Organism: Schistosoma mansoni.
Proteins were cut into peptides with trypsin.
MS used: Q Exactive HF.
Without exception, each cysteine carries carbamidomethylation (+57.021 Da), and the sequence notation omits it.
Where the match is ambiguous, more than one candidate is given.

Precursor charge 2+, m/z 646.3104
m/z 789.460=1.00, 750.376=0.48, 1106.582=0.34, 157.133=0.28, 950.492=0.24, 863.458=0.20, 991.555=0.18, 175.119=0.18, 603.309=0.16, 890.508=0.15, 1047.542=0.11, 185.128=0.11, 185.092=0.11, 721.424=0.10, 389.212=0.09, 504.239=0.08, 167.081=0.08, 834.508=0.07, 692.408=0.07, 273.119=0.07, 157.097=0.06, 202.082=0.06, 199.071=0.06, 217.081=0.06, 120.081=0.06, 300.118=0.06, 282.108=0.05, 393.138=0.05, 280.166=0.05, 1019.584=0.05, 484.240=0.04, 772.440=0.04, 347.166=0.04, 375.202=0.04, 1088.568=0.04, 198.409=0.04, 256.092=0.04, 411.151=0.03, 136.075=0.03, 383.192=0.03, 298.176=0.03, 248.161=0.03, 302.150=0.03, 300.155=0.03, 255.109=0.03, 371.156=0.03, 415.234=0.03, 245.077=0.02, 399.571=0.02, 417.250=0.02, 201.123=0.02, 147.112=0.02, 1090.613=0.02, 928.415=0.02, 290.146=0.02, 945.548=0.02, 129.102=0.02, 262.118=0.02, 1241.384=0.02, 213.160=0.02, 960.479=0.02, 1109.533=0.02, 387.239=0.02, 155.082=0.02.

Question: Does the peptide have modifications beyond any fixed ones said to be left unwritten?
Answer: Negative.

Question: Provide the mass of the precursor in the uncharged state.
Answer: (m/z − 1.00728) × 2 = 1290.606 Da.

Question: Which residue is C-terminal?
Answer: R, that is, arginine.

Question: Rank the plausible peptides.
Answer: EDPSLFVDVDR (prob. 0.99)

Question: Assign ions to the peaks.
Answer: 120.081 is immonium F, 175.119 is y1, 217.081 is a2, 245.077 is b2, 273.119 is y2-NH3, 280.166 is internal PSL-H2O, 282.108 is internal DPS-H2O, 290.146 is y2, 298.176 is internal PSL, 300.118 is internal DPS, 389.212 is y3, 411.151 is b4-H2O, 504.239 is y4, 603.309 is y5, 750.376 is y6, 863.458 is y7, 950.492 is y8, 1047.542 is y9
Probably mixed in: AIDTTPGFILSR/2 at m/z 645.85, with 185.128 is b2, 300.155 is b3, 692.408 is y6, 789.460 is y7, 890.508 is y8, 991.555 is y9, 1106.582 is y10